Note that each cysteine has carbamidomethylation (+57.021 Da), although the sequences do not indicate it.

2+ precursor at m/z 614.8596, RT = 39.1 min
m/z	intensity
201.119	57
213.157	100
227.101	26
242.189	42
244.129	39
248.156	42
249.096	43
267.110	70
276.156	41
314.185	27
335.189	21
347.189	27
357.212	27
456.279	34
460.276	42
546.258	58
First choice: LVKDVVDLAQ(deam)K (90%)
Mods: deamidation on Q10
Elemental formula: C55H97N13O18
Error: -2.3 ppm
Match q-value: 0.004
Measured neutral mass: 1227.705 Da
Order taken from the database: L1-V2, K3-D4, V5-D7, Q10-K11
Ions assigned: 213.157 (b2), 460.276 (y4), 276.156 (y2), 456.279 (b4), 347.189 (y3)

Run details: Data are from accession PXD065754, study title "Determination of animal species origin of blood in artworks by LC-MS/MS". Conditions of this sample: extract: tryptic peptide digest. Digestion was done with trypsin. Analysis was carried out on timsTOF HT.